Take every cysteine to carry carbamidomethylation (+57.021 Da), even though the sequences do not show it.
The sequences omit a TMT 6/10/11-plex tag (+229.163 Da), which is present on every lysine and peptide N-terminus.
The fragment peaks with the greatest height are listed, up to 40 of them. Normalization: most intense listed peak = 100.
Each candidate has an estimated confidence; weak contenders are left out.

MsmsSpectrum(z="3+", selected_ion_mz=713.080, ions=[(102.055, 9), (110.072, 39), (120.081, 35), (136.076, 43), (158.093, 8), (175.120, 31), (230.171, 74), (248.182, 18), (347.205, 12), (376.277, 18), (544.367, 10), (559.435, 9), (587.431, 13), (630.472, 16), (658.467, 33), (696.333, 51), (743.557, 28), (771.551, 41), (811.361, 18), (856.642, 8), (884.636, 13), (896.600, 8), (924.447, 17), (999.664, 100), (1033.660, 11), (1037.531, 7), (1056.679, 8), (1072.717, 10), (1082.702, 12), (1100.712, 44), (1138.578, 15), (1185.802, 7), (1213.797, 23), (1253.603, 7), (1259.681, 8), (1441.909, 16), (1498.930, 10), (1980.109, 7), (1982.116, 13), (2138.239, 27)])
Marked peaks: 175.120 y_1, 347.205 y_3, 696.333 y_6, 811.361 y_7, 924.447 y_8, 1037.531 y_9, 1138.578 y_10, 1253.603 y_11, 587.431 b_1, 658.467 b_2, 771.551 b_3, 884.636 b_4, 999.664 b_5, 1100.712 b_6, 1213.797 b_7, 1441.909 b_9, 1498.930 b_10, 158.093 y_1-NH3, 1082.702 b_6-H2O, 559.435 a_1, 630.472 a_2, 743.557 a_3, 856.642 a_4, 1072.717 a_6, 1185.802 a_7, 102.055 immonium E, 136.076 immonium Y, 230.171 whole tag
Top candidate: KALIDTLLDGYETAR, high
Mods: only the fixed ones
Formula: C90[13C]8H163N21[15N]2O29
Theoretical neutral mass: 2136.2196 Da
Backbone bonds with an ion: 12 of 14
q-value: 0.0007
Protein: Protein C1orf43 (C1orf43, Q9BWL3)
Residues: 151-165
Taxon: Homo sapiens
Measured neutral mass: 2136.218 Da
Order taken from the database: Y11-E12, T13-A14

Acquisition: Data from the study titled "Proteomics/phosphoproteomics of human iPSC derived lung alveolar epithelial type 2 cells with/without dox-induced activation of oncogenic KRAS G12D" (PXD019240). This sample is of Homo sapiens origin. Recorded for this sample: strain: iPSC line with NKX2-1 GFP and SFTPC tdTomato reporters; material: iPSC-derived alveolar epithelial type 2 cells; genotype: doxycycline-inducible KRAS G12D in AAVS1; extract: whole proteome; tmt mix: doxycycline vs vehicle. Digestion was done with trypsin. Source instrument: Q Exactive HF-X. Peaks come from MaxQuant's processed lists, in which most multiply charged fragments are given as 1+.